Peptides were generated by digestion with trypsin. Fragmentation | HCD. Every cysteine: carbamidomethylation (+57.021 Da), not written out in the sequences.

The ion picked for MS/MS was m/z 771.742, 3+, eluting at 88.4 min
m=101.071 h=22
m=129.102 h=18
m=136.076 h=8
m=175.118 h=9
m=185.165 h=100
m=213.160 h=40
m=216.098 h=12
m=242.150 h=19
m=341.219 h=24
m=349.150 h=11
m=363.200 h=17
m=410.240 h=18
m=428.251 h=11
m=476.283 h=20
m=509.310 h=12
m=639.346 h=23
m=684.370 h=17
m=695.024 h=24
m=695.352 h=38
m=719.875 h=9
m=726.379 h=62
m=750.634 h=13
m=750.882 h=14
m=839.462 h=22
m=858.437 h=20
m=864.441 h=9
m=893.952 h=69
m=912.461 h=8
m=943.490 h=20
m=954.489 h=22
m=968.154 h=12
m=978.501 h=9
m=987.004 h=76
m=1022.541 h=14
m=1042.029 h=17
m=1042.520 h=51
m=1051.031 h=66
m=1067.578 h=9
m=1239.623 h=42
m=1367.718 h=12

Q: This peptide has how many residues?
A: 21 residues.

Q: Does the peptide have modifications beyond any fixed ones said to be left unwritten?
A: No.

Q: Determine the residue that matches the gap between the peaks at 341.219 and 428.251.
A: The gap amounts to 87.032; the matching residue is serine (S) at residue mass 87.032.

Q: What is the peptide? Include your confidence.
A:
* VIQSVANYAKGDLDISYITSR [confident]

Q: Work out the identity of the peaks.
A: [(101.07, "imm. Q"), (136.08, "imm. Y"), (175.12, "y1"), (185.17, "a2"), (213.16, "b2"), (216.10, "int QS"), (242.15, "int IQ"), (341.22, "b3"), (349.15, "int ANY"), (363.20, "y3"), (410.24, "b4-H2O"), (428.25, "b4"), (476.28, "y4"), (509.31, "b5-H2O"), (639.35, "y5"), (719.88, "y13(2+)"), (726.38, "y6"), (839.46, "y7"), (858.44, "y15(2+)"), (893.95, "y16(2+)"), (943.49, "y17(2+)"), (954.49, "y8"), (987.00, "y18(2+)"), (1042.03, "y19-H2O(2+)"), (1042.52, "y19-NH3(2+)"), (1051.03, "y19(2+)"), (1067.58, "y9"), (1239.62, "y11"), (1367.72, "y12")]

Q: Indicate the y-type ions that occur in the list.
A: y1, y3, y4, y5, y6, y7, y8, y9, y11, y12, y13, y15, y16, y17, y18 and y19.